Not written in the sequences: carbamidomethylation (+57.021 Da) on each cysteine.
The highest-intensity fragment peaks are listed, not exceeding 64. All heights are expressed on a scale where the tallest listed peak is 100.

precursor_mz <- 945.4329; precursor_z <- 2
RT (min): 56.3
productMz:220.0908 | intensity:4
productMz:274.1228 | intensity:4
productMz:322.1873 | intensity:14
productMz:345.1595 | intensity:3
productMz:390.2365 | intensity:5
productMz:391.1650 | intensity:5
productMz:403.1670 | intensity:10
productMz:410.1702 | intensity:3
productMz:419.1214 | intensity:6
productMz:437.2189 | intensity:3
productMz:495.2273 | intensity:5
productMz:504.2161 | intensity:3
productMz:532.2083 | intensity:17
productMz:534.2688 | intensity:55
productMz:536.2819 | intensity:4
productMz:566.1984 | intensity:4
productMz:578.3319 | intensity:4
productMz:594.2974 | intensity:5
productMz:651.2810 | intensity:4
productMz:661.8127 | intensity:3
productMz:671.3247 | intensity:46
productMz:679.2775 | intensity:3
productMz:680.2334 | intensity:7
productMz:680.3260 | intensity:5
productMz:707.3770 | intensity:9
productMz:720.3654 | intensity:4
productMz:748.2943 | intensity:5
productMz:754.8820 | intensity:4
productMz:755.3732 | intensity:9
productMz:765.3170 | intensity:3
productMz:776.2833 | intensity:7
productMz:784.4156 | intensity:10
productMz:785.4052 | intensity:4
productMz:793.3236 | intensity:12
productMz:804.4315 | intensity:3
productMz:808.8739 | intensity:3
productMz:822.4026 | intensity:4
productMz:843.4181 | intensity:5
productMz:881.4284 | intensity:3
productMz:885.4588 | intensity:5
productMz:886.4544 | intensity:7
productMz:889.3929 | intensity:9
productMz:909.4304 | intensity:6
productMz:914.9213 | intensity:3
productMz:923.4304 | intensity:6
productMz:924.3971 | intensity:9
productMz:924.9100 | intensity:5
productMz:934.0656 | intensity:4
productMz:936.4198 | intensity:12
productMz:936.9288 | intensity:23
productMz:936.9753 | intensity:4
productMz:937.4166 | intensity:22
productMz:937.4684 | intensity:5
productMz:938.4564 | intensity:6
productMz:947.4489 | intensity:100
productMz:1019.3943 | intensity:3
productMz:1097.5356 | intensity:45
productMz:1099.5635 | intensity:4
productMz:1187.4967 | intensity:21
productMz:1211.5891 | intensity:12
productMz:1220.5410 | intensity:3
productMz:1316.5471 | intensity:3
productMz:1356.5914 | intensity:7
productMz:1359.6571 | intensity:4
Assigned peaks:
- b2, 274.1228
- y2, 322.1873
- int(EFN), 391.1650
- b3, 403.1670
- int(CEE), 419.1214
- y3, 437.2189
- a4, 504.2161
- b4, 532.2083
- y4, 534.2688
- a5, 651.2810
- y5, 671.3247
- b5, 679.2775
- b6-NH3, 776.2833
- y6, 784.4156
- b6, 793.3236
- y13 2+, 808.8739
- y7, 885.4588
- precursor-H2O 2+, 936.4198
- precursor-NH3 2+, 936.9288
- y9, 1097.5356
- y10, 1211.5891
- b11, 1356.5914
Likeliest peptide: ICEEFNPDTIHPDFR 0.99
PTMs: only the fixed ones; Explained intensity: 48%; Cleavages seen: 11 of 14; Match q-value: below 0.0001; Precursor neutral mass: 1888.851 Da

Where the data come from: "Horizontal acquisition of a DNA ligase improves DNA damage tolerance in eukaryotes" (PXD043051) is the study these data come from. organism=Adineta vaga. The sample: material: whole animal soluble protein extract. Protein digestion was performed with trypsin. Mass spectrometer: timsTOF Pro.